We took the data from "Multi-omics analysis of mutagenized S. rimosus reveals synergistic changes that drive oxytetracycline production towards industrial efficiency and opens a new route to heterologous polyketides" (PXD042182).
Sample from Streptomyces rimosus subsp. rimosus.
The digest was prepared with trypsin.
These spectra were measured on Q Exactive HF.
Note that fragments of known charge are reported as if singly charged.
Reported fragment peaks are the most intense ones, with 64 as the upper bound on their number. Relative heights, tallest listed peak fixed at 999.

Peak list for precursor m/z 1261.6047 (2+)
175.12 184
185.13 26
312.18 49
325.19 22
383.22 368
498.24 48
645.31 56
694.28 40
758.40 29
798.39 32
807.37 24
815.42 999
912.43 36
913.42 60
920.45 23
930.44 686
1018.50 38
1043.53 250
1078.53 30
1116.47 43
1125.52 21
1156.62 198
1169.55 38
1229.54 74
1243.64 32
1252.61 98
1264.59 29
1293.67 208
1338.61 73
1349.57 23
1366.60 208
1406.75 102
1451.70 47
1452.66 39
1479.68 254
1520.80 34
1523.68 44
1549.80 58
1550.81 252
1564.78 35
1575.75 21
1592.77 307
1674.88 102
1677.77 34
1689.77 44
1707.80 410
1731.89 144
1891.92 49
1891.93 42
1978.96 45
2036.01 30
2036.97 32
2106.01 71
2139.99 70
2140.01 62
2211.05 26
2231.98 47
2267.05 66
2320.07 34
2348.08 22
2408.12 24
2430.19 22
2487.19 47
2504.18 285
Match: LAAC[+57.0215]AGSC[+57.0215]GPGNLHLIN[+0.9840]GLFDAHR, very high
Mods: carbamidomethylation on C4, carbamidomethylation on C8 and deamidation on N17
Formula: C107H168N34O33S2
Monoisotopic mass: 2521.1954 Da
Precursor mass error: -0.2 ppm
From protein: Pyruvate dehydrogenase (Ubiquinone) (poxB, A0ABY3YVT6)
Residues whose order the peaks leave open: L1-A2, C4-A5, P10-G11
Identified fragments:
y1: 175.12
b2: 185.13
y2: 312.18
y3: 383.22
y4: 498.24
y5: 645.31
y6: 758.40
y7-NH3: 798.39
y7: 815.42
y8-H2O: 912.43
y8-NH3: 913.42
y8: 930.44
y19^2: 1018.50
y9: 1043.53
b12: 1116.47
y21-NH3^2: 1125.52
y10: 1156.62
y22^2: 1169.55
b13: 1229.54
precursor-H2O^2: 1252.61
y11: 1293.67
a14: 1338.61
b14-NH3: 1349.57
b14: 1366.60
y12: 1406.75
a15: 1451.70
b15: 1479.68
y13: 1520.80
a16: 1564.78
b16-NH3: 1575.75
b16: 1592.77
y15: 1674.88
b17-H2O: 1689.77
b17: 1707.80
y16: 1731.89
y17: 1891.92
y18: 1978.96
b21: 2139.99
b22: 2211.05
y21: 2267.05
y22-H2O: 2320.07
b23: 2348.08